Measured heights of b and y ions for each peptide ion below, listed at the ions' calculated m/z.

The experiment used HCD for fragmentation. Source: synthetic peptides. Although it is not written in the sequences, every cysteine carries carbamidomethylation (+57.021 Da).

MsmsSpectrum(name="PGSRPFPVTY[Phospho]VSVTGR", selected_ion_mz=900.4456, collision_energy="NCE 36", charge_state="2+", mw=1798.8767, peaks=[(1467.703, 4, "b13"), (1402.677, 54, "y12"), (1368.635, 4, "b12"), (1281.603, 5, "b11"), (1182.534, 6, "b10"), (1158.555, 75, "y10"), (962.434, 22, "y8"), (939.505, 11, "b9"), (861.387, 6, "y7"), (838.457, 38, "b8"), (823.409, 16, "y14++"), (642.336, 30, "b6"), (618.357, 6, "y6"), (591.771, 14, "b10++"), (579.781, 11, "y10++"), (519.289, 19, "y5"), (470.256, 4, "b9++"), (432.257, 11, "y4"), (398.215, 100, "b4"), (333.188, 36, "y3"), (242.114, 6, "b3"), (232.140, 31, "y2"), (175.119, 54, "y1"), (155.081, 14, "b2")])

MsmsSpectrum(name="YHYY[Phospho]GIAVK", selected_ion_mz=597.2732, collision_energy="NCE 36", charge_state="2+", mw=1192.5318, peaks=[(1047.434, 2, "b8"), (1030.476, 2, "y8"), (948.365, 32, "b7"), (893.417, 44, "y7"), (877.328, 34, "b6"), (764.244, 31, "b5"), (730.354, 15, "y6"), (707.223, 10, "b4"), (515.742, 46, "y8++"), (487.324, 10, "y5"), (464.193, 23, "b3"), (430.302, 3, "y4"), (317.218, 21, "y3"), (301.130, 100, "b2"), (246.181, 22, "y2"), (147.113, 56, "y1")])

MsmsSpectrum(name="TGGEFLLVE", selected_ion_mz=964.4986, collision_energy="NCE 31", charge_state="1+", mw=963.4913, peaks=[(817.445, 7, "b8"), (718.377, 49, "b7"), (605.293, 100, "b6"), (492.209, 76, "b5"), (345.140, 65, "b4"), (247.129, 12, "y2"), (216.098, 14, "b3")])

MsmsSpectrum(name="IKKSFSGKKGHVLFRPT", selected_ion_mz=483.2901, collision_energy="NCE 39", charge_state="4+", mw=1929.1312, peaks=[(1054.616, 23, "y9"), (926.521, 47, "y8"), (869.499, 11, "y7"), (844.983, 6, "y15++"), (780.936, 37, "y14++"), (737.420, 14, "y13++"), (732.440, 46, "y6"), (663.886, 22, "y12++"), (633.372, 100, "y5"), (620.370, 8, "y11++"), (606.356, 5, "y16+++"), (599.856, 5, "b11++"), (591.859, 4, "y10++"), (563.658, 6, "y15+++"), (527.811, 16, "y9++"), (520.288, 62, "y4"), (463.764, 5, "y8++"), (435.253, 8, "y7++"), (400.240, 5, "b11+++"), (373.219, 10, "y3"), (242.186, 6, "b2"), (217.118, 32, "y2"), (120.066, 43, "y1")])

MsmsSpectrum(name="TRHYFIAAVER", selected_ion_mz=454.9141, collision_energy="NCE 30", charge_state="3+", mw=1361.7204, peaks=[(818.431, 6, "b6"), (805.457, 9, "y7"), (705.347, 53, "b5"), (658.388, 35, "y6"), (558.278, 49, "b4"), (545.304, 100, "y5"), (530.290, 8, "b9++"), (480.756, 1, "b8++"), (474.267, 45, "y4"), (445.238, 6, "b7++"), (409.719, 8, "b6++"), (403.230, 17, "y3"), (395.215, 33, "b3"), (353.177, 31, "b5++"), (304.162, 7, "y2"), (279.643, 18, "b4++"), (258.156, 7, "b2"), (198.111, 1, "b3++"), (175.119, 19, "y1")])

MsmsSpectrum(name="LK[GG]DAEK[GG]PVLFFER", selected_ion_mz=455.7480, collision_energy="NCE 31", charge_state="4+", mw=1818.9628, peaks=[(1109.595, 1, "b8"), (913.474, 13, "b6"), (907.504, 10, "y7"), (810.451, 4, "y6"), (711.382, 25, "y5"), (671.336, 11, "b5"), (611.843, 7, "b9++"), (598.298, 99, "y4"), (575.324, 5, "y8++"), (555.301, 21, "b8++"), (542.293, 5, "b4"), (506.277, 2, "b11+++"), (505.767, 5, "b7++"), (471.256, 7, "b3"), (457.241, 6, "b6++"), (454.255, 4, "y7++"), (451.230, 100, "y3"), (356.229, 10, "b2"), (305.163, 4, "b6+++"), (304.162, 24, "y2"), (299.653, 10, "y4++"), (226.119, 7, "y3++"), (178.618, 1, "b2++"), (175.119, 21, "y1")])

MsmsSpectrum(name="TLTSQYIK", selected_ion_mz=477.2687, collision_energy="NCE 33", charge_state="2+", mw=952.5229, peaks=[(852.483, 6, "y7"), (739.398, 100, "y6"), (638.351, 25, "y5"), (551.319, 8, "y4"), (423.260, 22, "y3"), (316.187, 2, "b3"), (260.197, 15, "y2"), (215.139, 34, "b2"), (147.113, 36, "y1")])

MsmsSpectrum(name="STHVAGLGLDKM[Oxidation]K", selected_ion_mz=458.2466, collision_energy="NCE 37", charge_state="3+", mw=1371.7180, peaks=[(1047.587, 2, "y10"), (951.489, 1, "b10"), (948.518, 6, "y9"), (877.481, 4, "y8"), (820.460, 3, "y7"), (723.378, 15, "b8"), (707.376, 36, "y6"), (666.357, 8, "b7"), (650.354, 11, "y5"), (592.826, 3, "y11++"), (553.273, 68, "b6"), (537.270, 53, "y4"), (524.297, 3, "y10++"), (496.251, 18, "b5"), (474.763, 10, "y9++"), (439.244, 6, "y8++"), (425.214, 39, "b4"), (422.243, 28, "y3"), (410.733, 6, "y7++"), (354.191, 17, "y6++"), (326.146, 100, "b3"), (325.681, 11, "y5++"), (294.148, 52, "y2"), (269.139, 4, "y4++"), (211.625, 3, "y3++"), (189.087, 7, "b2"), (147.113, 15, "y1")])